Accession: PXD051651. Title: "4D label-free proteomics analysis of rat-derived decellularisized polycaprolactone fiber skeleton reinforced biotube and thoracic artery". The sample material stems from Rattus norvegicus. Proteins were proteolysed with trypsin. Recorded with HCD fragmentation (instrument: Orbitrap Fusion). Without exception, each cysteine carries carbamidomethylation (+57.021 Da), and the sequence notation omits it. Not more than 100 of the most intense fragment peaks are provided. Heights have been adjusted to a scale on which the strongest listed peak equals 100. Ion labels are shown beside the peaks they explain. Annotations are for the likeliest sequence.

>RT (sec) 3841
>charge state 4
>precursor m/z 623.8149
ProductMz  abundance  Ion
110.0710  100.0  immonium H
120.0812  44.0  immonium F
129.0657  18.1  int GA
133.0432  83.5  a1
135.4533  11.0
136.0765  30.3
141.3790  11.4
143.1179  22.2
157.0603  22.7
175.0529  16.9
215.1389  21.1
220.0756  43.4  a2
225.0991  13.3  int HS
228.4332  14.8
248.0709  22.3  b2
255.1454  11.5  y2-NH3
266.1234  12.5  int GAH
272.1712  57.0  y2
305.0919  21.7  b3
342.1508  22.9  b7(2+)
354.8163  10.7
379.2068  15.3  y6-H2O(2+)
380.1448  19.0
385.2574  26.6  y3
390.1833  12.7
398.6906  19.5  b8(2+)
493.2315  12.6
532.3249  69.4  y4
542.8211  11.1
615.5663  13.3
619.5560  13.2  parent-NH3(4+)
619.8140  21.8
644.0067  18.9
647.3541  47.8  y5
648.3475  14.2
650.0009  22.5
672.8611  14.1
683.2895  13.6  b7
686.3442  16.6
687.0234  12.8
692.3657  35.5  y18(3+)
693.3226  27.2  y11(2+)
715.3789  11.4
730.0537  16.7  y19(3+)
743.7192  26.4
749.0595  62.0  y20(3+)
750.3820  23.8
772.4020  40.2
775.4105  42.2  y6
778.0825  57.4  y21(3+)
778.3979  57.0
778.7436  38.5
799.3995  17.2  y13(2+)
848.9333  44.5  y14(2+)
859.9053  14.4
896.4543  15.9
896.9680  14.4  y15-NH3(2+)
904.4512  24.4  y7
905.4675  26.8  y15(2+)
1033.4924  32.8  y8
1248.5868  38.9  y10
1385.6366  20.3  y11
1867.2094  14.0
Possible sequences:
* CSGIGAHLVVIHSQEEQDFLPR | 99%
Mods: only the fixed ones; Chemical formula: C108H170N32O34S; Monoisotopic mass: 2491.2278 Da; Precursor error: +1.1 ppm; Intensity explained: 65%; Bonds covered: 16 of 21; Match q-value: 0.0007; From protein: Dendritic cell inhibitory receptor 3 (Clec4a3, A6ILG4); Location: 136-157; Protein's organism: Rattus norvegicus; Measured neutral mass: 2491.230 Da; Order not shown by the fragments: G5-H7, V10-I11, S13-Q14, P21-R22